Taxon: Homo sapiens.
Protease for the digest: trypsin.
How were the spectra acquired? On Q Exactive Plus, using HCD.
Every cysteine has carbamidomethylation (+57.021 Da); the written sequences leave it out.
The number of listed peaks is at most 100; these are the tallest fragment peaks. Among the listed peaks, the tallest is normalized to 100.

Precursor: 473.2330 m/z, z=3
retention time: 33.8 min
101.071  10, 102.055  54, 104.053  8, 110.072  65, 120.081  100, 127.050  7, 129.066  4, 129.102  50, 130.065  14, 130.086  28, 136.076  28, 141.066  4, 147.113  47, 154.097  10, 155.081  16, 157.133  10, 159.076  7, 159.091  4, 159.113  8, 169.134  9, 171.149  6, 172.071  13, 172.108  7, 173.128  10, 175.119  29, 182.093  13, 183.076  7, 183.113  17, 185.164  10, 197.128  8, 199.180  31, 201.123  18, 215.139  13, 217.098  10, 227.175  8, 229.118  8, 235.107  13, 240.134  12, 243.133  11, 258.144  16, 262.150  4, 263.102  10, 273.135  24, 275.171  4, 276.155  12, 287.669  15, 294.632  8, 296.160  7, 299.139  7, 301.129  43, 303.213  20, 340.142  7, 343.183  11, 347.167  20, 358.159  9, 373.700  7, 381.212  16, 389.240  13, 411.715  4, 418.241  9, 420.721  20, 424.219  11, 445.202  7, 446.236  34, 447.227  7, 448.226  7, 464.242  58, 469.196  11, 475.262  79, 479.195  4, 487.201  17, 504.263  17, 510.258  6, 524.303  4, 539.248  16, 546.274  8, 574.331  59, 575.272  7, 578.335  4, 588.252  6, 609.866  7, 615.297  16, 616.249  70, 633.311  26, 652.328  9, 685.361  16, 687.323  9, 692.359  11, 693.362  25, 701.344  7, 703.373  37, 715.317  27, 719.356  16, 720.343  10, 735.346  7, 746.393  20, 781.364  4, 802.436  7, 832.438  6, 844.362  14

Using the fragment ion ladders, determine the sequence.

Converting the precursor at m/z 473.2330 (3+) to neutral mass gives 1416.677 Da.

y ladder from the C-terminus, baseline water + proton = 19.018:
y1 147.113: +128.095 = K
y2 303.213: +156.100 = R
y3 418.241: +115.028 = D
y4 475.262: +57.021 = G
y5 574.331: +99.069 = V
y6 703.373: +129.042 = E
y7 802.436: +99.063 = V
Delta mass, final y ion to intact peptide (MH+): 615.25 = unidentified residues

b series from the N-terminal end, starting value H+ (1.007):
b2 301.129: +300.122 = a mass that would fit H + Y, or N + W
b4 616.249: +315.120 = a mass that would fit E + W
b5 715.317: +99.068 = V
b6 844.362: +129.045 = E

Reading, N- to C-terminus: <300.122><315.120>VEVGDRK (unresolved stretches are given as masses).

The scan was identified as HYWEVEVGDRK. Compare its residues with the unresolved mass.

HY accounts for the 300.122 gap (calc. 300.122).
WE accounts for the 315.120 gap (calc. 315.122).
The peptide's calculated mass is 1416.679 Da.

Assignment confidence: 0.99
Annotated peaks:
102.055	immonium E
110.072	immonium H
129.102	y1-H2O
130.086	y1-NH3
136.076	immonium Y
147.113	y1
159.091	immonium W
273.135	a2
287.669	y5++
301.129	b2
303.213	y2
343.183	y6-H2O++
358.159	b5++
418.241	y3
469.196	b3-H2O
475.262	y4
479.195	int(YWE)
574.331	y5
588.252	a4
616.249	b4
685.361	y6-H2O
687.323	a5
703.373	y6
715.317	b5
802.436	y7
844.362	b6